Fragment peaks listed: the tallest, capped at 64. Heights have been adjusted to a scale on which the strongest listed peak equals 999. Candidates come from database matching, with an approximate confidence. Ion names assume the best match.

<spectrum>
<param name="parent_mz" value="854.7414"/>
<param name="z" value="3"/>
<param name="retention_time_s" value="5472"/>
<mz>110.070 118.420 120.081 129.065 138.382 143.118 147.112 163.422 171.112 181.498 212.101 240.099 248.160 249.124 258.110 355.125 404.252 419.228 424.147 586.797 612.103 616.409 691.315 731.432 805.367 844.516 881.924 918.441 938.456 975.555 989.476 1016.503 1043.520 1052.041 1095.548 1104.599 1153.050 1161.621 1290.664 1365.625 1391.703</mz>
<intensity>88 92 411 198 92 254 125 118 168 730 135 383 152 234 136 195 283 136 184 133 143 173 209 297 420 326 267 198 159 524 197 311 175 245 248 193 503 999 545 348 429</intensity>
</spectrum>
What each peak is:
- 147.112: y1 +K
- 691.315: y5
- 805.367: y6 +N
- 918.441: y7 +L
- 989.476: y8 +A
- 1365.625: y11 +DFN
- 881.924: y14++ +FHL
- 938.456: y15++ +L
- 1016.503: y17++ +GV
- 1052.041: y18++ +A
- 1095.548: y19++ +S
- 1153.050: y20++ +D
- 258.110: b2 +EQ
- 1043.520: y18-NH3++
- 240.099: b2-H2O
- 355.125: b3-H2O
- 129.065: int. AG
- 110.070: immonium H
- 120.081: immonium F
First choice: EQDSAGVLFHLDFNALNQQQC(cam)K
ID confidence: almost certain, 99%
Also possible: -
Monoisotopic mass: 2561.1969 Da
Share of listed intensity explained: 43%
Bond coverage: 12 of 21
Protein match: Sortilin, putative (TGME49_290160, S8F3E1)
Residues: 683-704
Organism: Toxoplasma gondii
Measured neutral mass: 2561.202 Da

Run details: Derived from Toxoplasma gondii ME49. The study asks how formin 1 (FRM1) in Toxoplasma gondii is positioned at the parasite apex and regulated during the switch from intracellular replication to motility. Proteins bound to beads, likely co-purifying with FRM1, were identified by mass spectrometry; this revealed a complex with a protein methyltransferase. Experimental condition: strain: ME49; extract: in-gel tryptic digest. The digesting enzyme was trypsin. Recorded on Orbitrap Eclipse.